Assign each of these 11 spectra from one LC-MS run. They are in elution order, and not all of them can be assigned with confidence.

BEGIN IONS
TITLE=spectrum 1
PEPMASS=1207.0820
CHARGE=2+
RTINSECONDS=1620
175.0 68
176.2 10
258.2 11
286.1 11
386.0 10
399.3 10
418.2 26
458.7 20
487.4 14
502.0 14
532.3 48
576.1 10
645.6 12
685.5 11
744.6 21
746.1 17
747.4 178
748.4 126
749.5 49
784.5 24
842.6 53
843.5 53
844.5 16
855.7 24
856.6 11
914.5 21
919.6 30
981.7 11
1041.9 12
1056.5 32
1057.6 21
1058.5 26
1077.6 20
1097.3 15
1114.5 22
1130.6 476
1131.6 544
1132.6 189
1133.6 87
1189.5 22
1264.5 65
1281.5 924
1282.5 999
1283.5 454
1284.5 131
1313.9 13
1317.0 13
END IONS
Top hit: RHILIHTGEKPFECDICDMR
Confidence: 60%
Ion assignments: 175.0 y1 | 1131.6 y9 | 1282.5 b11 | 1114.5 y9-NH3 | 843.5 a7 | 1132.6 y9 isotope | 1283.5 b11 isotope

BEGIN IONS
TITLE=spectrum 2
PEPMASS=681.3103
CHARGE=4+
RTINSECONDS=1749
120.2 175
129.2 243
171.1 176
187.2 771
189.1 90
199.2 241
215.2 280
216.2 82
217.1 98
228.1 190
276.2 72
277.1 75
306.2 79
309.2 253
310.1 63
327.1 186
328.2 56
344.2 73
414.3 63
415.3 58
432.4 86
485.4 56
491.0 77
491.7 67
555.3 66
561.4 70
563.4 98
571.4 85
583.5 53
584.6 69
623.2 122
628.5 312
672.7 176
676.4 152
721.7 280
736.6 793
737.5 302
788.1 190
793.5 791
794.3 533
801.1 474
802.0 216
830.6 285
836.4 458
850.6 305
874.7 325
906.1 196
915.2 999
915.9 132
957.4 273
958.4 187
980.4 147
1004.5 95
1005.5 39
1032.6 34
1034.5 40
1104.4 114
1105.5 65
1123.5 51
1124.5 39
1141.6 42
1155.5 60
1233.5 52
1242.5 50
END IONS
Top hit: EKLCYVALDSEQEM[+15.9949]AMAASSSSVEK
Confidence: 35%
Close rivals: EKLCYVALDSEQEMAM[+15.9949]AASSSSVEK 30%
The doubt is over which residue is modified.
Ion assignments, taking the likeliest candidate: 276.2 y2 | 672.7 y13^2+ | 736.6 y14^2+ | 801.1 y15^2+ | 129.2 y1-H2O | 1034.5 y20-H2O^2+ | 1104.4 b10-H2O

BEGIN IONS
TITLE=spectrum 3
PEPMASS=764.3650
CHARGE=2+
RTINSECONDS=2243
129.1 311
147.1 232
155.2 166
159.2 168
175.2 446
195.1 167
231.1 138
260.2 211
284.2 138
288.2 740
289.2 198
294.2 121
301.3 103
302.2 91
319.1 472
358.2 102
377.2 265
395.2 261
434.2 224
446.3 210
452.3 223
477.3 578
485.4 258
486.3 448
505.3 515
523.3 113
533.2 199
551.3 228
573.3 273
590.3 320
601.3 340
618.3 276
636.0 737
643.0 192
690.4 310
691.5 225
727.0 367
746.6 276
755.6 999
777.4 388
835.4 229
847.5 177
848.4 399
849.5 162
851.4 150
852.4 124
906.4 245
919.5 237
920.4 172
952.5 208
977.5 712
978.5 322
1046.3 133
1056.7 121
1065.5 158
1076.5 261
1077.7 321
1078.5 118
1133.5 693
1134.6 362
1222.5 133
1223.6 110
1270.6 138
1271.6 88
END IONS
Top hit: EQHGVAASCLEDLR
Confidence: 90%
Ion assignments: 175.2 y1 | 288.2 y2 | 835.4 y7 | 906.4 y8 | 977.5 y9 | 1076.5 y10 | 1133.5 y11 | 1270.6 y12 | 636.0 y12^2+ | 395.2 b3 | 452.3 b4 | 551.3 b5 | 377.2 b3-H2O | 434.2 b4-H2O | 533.2 b5-H2O | 1222.5 b12-H2O | 523.3 a5 | 755.6 parent-H2O^2+ | 978.5 y9 isotope | 1134.6 y11 isotope | 1223.6 b12-H2O isotope | 1271.6 y12 isotope

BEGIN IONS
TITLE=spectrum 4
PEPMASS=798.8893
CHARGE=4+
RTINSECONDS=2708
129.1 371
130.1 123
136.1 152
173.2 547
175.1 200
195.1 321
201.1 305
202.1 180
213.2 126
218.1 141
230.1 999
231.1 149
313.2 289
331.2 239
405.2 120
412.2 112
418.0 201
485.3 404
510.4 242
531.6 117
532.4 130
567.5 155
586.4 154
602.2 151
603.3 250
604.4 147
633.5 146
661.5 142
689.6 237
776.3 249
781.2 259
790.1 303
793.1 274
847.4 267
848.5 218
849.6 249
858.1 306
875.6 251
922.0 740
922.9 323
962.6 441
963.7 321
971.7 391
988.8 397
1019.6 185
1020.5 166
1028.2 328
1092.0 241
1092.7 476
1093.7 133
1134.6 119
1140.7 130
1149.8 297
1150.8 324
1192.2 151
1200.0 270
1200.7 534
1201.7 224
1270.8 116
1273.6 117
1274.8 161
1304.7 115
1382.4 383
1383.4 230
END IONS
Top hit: TQTVCNFTDGALVQHQEWDGKESTITRK
Confidence: 90%
Ion assignments: 418.0 y7^2+ | 962.6 y8 | 1019.6 y9 | 510.4 y9^2+ | 1134.6 y10 | 858.1 y14^2+ | 971.7 y16^2+ | 1028.2 y17^2+ | 1092.0 y19^2+ | 1149.8 y20^2+ | 1200.0 y21^2+ | 1273.6 y22^2+ | 1382.4 y24^2+ | 988.8 y26^3+ | 230.1 b2 | 331.2 b3 | 129.1 y1-H2O | 1140.7 y20-H2O^2+ | 213.2 b2-NH3 | 313.2 b3-H2O | 412.2 b4-H2O | 776.3 b7-H2O | 922.0 y15^2+ or y24^3+ | 963.7 y8 isotope

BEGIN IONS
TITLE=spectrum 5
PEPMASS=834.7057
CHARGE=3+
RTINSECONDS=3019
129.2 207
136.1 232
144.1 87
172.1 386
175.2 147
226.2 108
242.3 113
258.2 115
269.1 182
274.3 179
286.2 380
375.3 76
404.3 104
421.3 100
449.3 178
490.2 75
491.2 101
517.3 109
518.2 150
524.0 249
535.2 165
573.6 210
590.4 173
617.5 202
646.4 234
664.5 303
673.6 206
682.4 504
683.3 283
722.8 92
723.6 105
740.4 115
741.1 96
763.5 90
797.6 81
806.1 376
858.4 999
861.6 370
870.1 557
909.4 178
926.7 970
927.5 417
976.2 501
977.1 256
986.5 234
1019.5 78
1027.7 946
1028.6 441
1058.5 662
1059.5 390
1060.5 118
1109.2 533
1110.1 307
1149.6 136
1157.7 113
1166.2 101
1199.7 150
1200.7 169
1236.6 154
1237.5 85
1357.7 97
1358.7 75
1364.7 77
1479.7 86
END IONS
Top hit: NGNYCVLQMDQSYKPDENEVR
Confidence: 90%
Ion assignments: 175.2 y1 | 274.3 y2 | 517.3 y4 | 646.4 y5 | 858.4 y7 | 986.5 y8 | 1149.6 y9 | 1236.6 y10 | 1364.7 y11 | 1479.7 y12 | 740.4 y12^2+ | 806.1 y13^2+ | 870.1 y14^2+ | 926.7 y15^2+ | 976.2 y16^2+ | 1027.7 y17^2+ | 1109.2 y18^2+ | 1166.2 y19^2+ | 172.1 b2 | 286.2 b3 | 449.3 b4 | 269.1 b3-NH3 | 535.2 b5-NH3 | 144.1 a2 | 258.2 a3 | 421.3 a4 | 136.1 Imm-Y | 1237.5 y10 isotope

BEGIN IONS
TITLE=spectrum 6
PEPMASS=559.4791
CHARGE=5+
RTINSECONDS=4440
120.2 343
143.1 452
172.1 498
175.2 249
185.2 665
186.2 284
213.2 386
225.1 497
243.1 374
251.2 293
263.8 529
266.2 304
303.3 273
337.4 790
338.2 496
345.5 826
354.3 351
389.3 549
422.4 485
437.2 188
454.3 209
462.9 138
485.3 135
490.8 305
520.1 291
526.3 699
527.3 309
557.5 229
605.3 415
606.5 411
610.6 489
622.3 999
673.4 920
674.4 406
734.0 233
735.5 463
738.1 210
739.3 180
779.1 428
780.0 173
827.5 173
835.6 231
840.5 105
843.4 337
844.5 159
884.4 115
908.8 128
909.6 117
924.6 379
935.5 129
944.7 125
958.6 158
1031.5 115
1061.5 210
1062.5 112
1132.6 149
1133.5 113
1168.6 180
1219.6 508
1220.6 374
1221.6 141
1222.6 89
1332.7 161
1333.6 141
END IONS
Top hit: GAHNGQGLGNAFLSHISACDGIFHLTR
Confidence: 90%
Ion assignments: 175.2 y1 | 389.3 y3 | 526.3 y4 | 263.8 y4^2+ | 673.4 y5 | 337.4 y5^2+ | 843.4 y7 | 422.4 y7^2+ | 958.6 y8 | 1061.5 y9 | 1132.6 y10 | 1219.6 y11 | 1332.7 y12 | 735.5 y13^2+ | 490.8 y13^3+ | 779.1 y14^2+ | 835.6 y15^2+ | 557.5 y15^3+ | 908.8 y16^2+ | 944.7 y17^2+ | 266.2 b3 | 437.2 b5 | 622.3 b7 | 935.5 y17-H2O^2+ | 120.2 Imm-F | 527.3 y4 isotope | 674.4 y5 isotope | 844.5 y7 isotope | 1062.5 y9 isotope | 1133.5 y10 isotope | 1220.6 y11 isotope | 1333.6 y12 isotope

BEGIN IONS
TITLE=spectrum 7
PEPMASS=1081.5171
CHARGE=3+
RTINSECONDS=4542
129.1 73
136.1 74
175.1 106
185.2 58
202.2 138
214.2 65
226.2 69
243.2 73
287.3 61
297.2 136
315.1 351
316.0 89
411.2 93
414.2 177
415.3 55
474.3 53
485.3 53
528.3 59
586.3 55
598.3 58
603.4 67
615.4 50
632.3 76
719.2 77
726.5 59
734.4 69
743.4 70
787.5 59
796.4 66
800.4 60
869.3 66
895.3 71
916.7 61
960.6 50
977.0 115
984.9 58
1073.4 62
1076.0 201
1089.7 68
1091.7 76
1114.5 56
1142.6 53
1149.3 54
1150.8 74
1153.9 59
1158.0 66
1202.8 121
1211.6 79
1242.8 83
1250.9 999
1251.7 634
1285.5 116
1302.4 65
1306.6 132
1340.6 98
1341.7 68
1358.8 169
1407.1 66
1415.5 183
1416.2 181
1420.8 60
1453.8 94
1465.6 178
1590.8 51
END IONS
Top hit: NSIVNSQPPEKQQAMHLCFENLMEGIER
Confidence: 90%
Ion assignments: 175.1 y1 | 474.3 y4 | 603.4 y5 | 734.4 y6 | 1340.6 y11 | 1453.8 y12 | 1590.8 y13 | 1153.9 y19^2+ | 1250.9 y21^2+ | 1415.5 y24^2+ | 977.0 y25^3+ | 202.2 b2 | 315.1 b3 | 414.2 b4 | 528.3 b5 | 615.4 b6 | 743.4 b7 | 586.3 y5-NH3 | 1073.4 y9-NH3 | 185.2 b2-NH3 | 297.2 b3-H2O | 415.3 b4 isotope | 1341.7 y11 isotope

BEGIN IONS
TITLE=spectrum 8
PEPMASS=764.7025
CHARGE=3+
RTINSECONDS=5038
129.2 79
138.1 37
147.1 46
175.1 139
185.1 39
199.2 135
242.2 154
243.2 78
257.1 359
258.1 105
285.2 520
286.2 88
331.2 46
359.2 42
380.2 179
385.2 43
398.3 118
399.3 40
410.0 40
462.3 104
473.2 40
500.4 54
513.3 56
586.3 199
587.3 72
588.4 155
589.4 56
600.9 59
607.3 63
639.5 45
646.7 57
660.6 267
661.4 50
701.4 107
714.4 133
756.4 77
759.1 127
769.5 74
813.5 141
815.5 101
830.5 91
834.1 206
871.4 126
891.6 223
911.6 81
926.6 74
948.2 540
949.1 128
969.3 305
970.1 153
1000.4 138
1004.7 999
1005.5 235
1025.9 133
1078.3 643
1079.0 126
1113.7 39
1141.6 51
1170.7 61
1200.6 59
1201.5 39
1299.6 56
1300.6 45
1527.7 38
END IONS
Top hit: HFILDECDKMLEQLDMRR
Confidence: 90%
Ion assignments: 175.1 y1 | 331.2 y2 | 462.3 y3 | 410.0 y6^2+ | 660.6 y10^2+ | 769.5 y12^2+ | 513.3 y12^3+ | 834.1 y13^2+ | 891.6 y14^2+ | 948.2 y15^2+ | 1004.7 y16^2+ | 1078.3 y17^2+ | 285.2 b2 | 398.3 b3 | 380.2 b3-H2O | 257.1 a2 | 759.1 parent-H2O^3+ | 399.3 b3 isotope

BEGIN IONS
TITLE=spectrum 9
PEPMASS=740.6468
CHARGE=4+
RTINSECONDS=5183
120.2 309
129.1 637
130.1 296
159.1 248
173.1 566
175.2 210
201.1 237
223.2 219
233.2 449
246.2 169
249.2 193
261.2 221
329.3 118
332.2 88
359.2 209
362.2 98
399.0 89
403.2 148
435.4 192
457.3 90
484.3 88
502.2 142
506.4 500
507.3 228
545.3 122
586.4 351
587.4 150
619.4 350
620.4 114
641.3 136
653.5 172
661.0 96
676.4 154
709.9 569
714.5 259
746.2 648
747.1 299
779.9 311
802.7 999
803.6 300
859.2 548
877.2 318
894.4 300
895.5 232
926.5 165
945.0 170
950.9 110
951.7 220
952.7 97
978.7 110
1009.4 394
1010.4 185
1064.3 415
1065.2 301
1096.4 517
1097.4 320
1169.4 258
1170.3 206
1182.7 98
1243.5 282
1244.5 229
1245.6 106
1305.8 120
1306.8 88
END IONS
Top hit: GIKPVTLELGGKSPLIIFSDCDMNNAVK
Confidence: 90%
Ion assignments: 246.2 y2 | 159.1 y3^2+ | 545.3 y5 | 676.4 y6 | 894.4 y8 | 1009.4 y9 | 1096.4 y10 | 1243.5 y11 | 1182.7 y22^2+ | 951.7 b9 | 746.2 b15^2+ | 802.7 b16^2+ | 859.2 b17^2+ | 129.1 y1-H2O | 120.2 Imm-F | 952.7 b9 isotope | 1010.4 y9 isotope | 1097.4 y10 isotope | 1244.5 y11 isotope

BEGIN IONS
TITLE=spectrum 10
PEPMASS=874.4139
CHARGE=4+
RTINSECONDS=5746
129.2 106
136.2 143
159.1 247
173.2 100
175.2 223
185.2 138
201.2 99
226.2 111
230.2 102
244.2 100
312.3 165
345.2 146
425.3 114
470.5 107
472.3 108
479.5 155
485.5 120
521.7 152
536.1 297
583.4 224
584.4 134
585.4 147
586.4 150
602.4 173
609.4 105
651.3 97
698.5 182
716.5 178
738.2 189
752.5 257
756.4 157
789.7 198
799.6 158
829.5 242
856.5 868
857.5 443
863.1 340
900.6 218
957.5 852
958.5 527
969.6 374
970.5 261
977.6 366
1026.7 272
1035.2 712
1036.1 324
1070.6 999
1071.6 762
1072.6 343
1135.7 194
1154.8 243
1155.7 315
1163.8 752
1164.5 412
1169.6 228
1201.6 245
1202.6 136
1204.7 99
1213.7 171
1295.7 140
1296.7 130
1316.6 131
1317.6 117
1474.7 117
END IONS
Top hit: TYSHLNIAGLVGSIDNDFCGTDMTIGTDSALHR
Confidence: 90%
Ion assignments: 175.2 y1 | 312.3 y2 | 425.3 y3 | 583.4 y5 | 698.5 y6 | 799.6 y7 | 856.5 y8 | 969.6 y9 | 485.5 y9^2+ | 1201.6 y11 | 1316.6 y12 | 1474.7 y14 | 789.7 y15^2+ | 863.1 y16^2+ | 977.6 y18^2+ | 1035.2 y19^2+ | 1163.8 y22^2+ | 602.4 b5 | 716.5 b6 | 829.5 b7 | 900.6 b8 | 957.5 b9 | 479.5 b9^2+ | 1169.6 b11 | 1295.7 b13-H2O | 536.1 b10^2+ or y10^2+ | 585.4 b11^2+ or b5-NH3 | 1070.6 y10 or b10 | 136.2 Imm-Y | 857.5 y8 isotope | 958.5 b9 isotope | 970.5 y9 isotope | 1202.6 y11 isotope | 1317.6 y12 isotope

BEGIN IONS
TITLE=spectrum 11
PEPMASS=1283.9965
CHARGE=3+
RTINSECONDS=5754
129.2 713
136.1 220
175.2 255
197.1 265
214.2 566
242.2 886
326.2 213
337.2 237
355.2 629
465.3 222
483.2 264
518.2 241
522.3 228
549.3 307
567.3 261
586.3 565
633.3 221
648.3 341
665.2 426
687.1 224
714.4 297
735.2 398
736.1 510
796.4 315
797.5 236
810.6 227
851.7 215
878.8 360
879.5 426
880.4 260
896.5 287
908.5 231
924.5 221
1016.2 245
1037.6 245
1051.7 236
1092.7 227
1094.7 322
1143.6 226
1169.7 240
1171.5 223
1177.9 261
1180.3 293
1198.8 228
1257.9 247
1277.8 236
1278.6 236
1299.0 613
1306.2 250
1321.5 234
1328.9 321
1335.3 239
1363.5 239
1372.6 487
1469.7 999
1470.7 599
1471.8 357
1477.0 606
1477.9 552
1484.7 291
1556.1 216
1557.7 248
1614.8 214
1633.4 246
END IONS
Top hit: QLLQTVNVPIIDGAKEVSSLEGSPPPCLGQEEAVCTK
Confidence: 90%
Ion assignments: 1180.3 y11 | 1277.8 y12 | 1372.6 y27^2+ | 242.2 b2 | 355.2 b3 | 483.2 b4 | 896.5 b8 | 796.4 b15^2+ | 129.2 y1-H2O | 633.3 y6-NH3 | 337.2 b3-H2O | 465.3 b4-H2O | 567.3 b5-NH3 | 879.5 b8-NH3 | 214.2 a2 | 880.4 b8-NH3 isotope | 1278.6 y12 isotope

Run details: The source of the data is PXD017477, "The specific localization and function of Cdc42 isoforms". The sample derives from Homo sapiens. Experimental condition: strain: HEK; material: cell lysate; extract: GFP-Trap immunoprecipitation, on-bead trypsin/LysC digest; time: 2 days after transfection. Protein cleavage by trypsin. How were the spectra acquired? On Orbitrap Fusion, using HCD. Fragments were measured at unit resolution, so match them within 0.5 m/z.